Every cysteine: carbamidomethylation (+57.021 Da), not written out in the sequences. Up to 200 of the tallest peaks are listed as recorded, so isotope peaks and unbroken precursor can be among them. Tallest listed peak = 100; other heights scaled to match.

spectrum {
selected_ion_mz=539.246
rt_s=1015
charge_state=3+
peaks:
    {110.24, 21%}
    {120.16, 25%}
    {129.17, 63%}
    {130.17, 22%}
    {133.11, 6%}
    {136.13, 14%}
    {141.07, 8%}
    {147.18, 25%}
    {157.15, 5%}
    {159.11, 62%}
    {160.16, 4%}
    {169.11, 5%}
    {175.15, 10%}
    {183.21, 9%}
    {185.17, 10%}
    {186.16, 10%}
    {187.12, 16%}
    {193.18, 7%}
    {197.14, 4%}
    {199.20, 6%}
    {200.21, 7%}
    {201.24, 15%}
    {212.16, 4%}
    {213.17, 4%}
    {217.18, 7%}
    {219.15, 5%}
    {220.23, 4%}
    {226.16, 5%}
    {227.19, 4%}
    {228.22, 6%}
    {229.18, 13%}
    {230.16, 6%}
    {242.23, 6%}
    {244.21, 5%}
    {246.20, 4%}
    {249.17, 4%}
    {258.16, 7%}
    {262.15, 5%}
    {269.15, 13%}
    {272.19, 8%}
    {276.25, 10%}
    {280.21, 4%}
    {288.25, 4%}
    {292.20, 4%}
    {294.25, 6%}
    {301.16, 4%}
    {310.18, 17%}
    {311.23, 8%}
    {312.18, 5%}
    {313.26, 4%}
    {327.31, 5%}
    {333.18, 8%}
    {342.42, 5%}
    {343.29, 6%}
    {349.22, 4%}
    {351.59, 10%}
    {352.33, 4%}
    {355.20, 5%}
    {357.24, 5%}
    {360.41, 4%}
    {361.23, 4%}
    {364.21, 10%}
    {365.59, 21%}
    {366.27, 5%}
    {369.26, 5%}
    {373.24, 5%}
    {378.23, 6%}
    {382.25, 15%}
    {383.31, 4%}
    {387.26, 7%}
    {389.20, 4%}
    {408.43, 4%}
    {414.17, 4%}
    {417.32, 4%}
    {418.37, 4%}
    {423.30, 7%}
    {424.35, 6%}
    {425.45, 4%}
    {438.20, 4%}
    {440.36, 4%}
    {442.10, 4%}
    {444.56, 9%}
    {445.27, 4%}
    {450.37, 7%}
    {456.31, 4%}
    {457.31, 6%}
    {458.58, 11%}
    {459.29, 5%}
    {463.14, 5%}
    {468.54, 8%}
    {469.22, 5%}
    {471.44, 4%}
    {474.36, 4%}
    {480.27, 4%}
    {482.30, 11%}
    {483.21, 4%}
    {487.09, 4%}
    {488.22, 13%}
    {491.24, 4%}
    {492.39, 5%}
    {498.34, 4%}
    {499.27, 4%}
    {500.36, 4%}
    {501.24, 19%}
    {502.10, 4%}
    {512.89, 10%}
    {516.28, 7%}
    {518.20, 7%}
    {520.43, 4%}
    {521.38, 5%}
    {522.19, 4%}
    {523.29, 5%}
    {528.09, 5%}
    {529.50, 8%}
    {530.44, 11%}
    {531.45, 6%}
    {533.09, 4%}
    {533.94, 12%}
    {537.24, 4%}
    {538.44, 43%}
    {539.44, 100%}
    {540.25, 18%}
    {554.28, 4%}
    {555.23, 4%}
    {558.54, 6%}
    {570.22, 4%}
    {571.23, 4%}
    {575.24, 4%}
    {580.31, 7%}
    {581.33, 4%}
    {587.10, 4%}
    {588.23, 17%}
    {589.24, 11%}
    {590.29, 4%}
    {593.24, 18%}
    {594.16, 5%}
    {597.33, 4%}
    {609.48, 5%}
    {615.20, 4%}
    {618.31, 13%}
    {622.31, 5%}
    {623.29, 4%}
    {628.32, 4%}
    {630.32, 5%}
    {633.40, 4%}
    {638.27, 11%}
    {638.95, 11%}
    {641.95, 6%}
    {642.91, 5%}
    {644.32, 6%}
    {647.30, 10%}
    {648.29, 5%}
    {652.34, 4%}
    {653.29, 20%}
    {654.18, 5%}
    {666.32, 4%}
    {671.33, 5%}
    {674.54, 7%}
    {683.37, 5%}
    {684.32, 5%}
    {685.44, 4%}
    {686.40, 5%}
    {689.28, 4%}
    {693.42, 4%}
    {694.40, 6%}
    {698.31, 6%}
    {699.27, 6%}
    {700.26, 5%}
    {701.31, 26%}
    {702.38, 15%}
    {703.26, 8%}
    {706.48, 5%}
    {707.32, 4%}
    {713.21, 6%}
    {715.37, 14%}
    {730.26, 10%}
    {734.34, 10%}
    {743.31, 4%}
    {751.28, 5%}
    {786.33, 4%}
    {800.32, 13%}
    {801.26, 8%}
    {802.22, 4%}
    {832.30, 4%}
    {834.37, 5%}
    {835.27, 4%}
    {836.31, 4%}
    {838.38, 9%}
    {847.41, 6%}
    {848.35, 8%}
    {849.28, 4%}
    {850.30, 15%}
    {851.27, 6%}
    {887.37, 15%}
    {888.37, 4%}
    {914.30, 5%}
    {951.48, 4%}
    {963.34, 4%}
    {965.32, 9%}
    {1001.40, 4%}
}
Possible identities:
1) DAGKDQSNFDDIYK (confidence 99%)
Modified residues: none
Intensity explained: 19%
Bond coverage: 6 of 13
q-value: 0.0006
Protein: DNA-directed RNA polymerases I and III subunit RPAC1 (Polr1C, Q9VMX3)
Protein positions: 144-157
Stretches of unproven order: D1-A2, G3-Q6, S7-F9
Labelled peaks: 147.18 y1 | 310.18 y2 | 423.30 y3 | 653.29 y5 | 501.24 y8^2 | 715.37 y12^2 | 187.12 b2 | 482.30 b9^2 | 129.17 y1-H2O | 169.11 b2-H2O | 226.16 b3-H2O | 355.20 b4-NH3 | 159.11 a2 | 120.16 immonium F | 136.13 immonium Y | 654.18 y5+i

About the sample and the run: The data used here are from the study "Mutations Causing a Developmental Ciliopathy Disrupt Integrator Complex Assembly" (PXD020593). Species in the dataset: Drosophila melanogaster and Homo sapiens. enzyme=trypsin. Instrument used: Orbitrap Fusion. Fragment masses are of low resolution, good to about 0.5 m/z.